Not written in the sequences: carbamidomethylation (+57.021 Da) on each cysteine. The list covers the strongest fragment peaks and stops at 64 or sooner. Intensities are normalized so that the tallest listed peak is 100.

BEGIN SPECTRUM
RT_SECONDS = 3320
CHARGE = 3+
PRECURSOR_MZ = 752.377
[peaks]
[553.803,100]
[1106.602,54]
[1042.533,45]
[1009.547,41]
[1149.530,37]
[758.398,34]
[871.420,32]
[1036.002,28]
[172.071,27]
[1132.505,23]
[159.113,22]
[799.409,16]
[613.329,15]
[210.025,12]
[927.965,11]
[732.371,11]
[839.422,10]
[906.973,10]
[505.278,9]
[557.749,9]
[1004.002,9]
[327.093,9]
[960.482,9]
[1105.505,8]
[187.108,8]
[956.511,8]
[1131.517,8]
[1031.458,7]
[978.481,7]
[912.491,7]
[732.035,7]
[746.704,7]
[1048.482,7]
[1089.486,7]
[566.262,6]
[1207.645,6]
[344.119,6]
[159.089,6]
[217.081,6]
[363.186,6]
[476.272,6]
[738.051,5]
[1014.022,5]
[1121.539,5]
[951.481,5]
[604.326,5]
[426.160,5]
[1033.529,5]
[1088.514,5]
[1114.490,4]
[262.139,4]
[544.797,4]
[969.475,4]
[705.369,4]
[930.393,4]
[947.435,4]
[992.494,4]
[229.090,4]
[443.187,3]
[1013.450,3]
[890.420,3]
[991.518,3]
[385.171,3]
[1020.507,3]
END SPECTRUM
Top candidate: (+43.01)-QGDVYRQGTTPPIWHLTDK 0.75
Observed mass: 2254.109 Da
Peak annotations: 159.089 = immonium W, 172.071 = b1, 217.081 = TD internal, 229.090 = b2, 262.139 = y2, 327.093 = b3-17, 344.119 = b3, 363.186 = y3, 426.160 = b4-17, 443.187 = b4, 476.272 = y4, 505.278 = y8^2+, 544.797 = y9-18^2+, 553.803 = y9^2+, 566.262 = b10-18^2+, 604.326 = y10^2+, 613.329 = y5, 746.704 = p-17^3+, 799.409 = y6, 890.420 = b7, 906.973 = y15^2+, 912.491 = y7, 947.435 = b8, 956.511 = y16^2+, 1009.547 = y8, 1014.022 = y17^2+, 1031.458 = b9-17, 1033.529 = y18-18^2+, 1042.533 = y18^2+, 1048.482 = b9, 1106.602 = y9, 1121.539 = a10, 1131.517 = b10-18, 1132.505 = b10-17, 1149.530 = b10, 1207.645 = y10

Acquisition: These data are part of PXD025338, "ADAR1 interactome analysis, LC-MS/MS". Species sampled: Homo sapiens. The sample: strain: HEK-293T; material: cells. The digestion used trypsin. Instrument used: Q Exactive. Fragmentation used: HCD.